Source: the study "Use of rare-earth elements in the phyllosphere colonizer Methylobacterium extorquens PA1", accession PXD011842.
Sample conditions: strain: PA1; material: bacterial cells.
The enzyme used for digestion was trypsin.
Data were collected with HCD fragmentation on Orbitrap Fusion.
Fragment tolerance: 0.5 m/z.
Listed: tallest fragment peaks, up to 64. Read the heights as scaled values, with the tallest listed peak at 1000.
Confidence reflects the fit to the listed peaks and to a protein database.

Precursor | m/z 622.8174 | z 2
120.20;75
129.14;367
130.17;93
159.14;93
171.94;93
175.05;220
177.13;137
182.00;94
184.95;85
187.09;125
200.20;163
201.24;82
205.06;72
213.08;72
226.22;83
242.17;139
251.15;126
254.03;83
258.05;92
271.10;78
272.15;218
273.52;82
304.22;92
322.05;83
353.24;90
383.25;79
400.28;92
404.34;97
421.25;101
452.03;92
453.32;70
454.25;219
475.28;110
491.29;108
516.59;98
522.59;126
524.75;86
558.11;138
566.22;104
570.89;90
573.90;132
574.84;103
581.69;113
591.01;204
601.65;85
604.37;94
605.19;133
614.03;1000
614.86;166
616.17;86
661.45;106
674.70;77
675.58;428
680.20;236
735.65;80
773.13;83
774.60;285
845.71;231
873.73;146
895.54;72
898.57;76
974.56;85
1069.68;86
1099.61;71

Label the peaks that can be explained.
[(175.05, "y1"), (404.34, "y4"), (475.28, "y5"), (604.37, "y6"), (675.58, "y7"), (774.60, "y8"), (845.71, "y9"), (974.56, "y10"), (200.20, "b2"), (271.10, "b3"), (400.28, "b4"), (1099.61, "y12-NH3"), (383.25, "b4-NH3"), (453.32, "b5-H2O"), (454.25, "b5-NH3"), (895.54, "b10-NH3"), (614.03, "prec-H2O++")]

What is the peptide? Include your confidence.
  QAAEAVAEAAGTR (prob. 99%)

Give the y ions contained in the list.
y1, y4, y5, y6, y7, y8, y9 and y10.

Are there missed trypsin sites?
Zero missed sites.